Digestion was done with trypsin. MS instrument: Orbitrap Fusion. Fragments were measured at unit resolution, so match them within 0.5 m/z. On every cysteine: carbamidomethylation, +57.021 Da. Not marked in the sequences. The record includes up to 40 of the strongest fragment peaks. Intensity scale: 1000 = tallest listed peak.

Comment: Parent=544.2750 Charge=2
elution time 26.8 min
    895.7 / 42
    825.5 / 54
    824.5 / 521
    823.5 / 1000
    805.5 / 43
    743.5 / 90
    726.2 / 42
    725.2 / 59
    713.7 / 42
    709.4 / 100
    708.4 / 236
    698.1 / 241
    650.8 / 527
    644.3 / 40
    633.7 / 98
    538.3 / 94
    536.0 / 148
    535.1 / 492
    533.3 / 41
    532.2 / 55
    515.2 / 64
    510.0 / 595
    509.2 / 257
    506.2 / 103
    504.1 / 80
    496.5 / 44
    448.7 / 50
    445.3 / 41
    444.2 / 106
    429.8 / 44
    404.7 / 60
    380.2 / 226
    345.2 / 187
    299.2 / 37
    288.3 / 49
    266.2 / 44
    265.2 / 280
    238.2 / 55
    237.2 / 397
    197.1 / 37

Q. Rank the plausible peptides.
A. TYDYTVGLR, 99%

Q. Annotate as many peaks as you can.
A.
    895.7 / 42 ?
    825.5 / 54 ?
    824.5 / 521 y7 13C
    823.5 / 1000 y7
    805.5 / 43 y7-H2O
    743.5 / 90 b6
    726.2 / 42 ?
    725.2 / 59 b6-H2O
    713.7 / 42 ?
    709.4 / 100 y6 13C
    708.4 / 236 y6
    698.1 / 241 ?
    650.8 / 527 ?
    644.3 / 40 b5
    633.7 / 98 ?
    538.3 / 94 ?
    536.0 / 148 ?
    535.1 / 492 precursor-H2O++
    533.3 / 41 ?
    532.2 / 55 ?
    515.2 / 64 a4
    510.0 / 595 ?
    509.2 / 257 ?
    506.2 / 103 ?
    504.1 / 80 ?
    496.5 / 44 ?
    448.7 / 50 ?
    445.3 / 41 y4 13C
    444.2 / 106 y4
    429.8 / 44 ?
    404.7 / 60 ?
    380.2 / 226 b3
    345.2 / 187 y3
    299.2 / 37 ?
    288.3 / 49 y2
    266.2 / 44 ?
    265.2 / 280 b2
    238.2 / 55 ?
    237.2 / 397 a2
    197.1 / 37 ?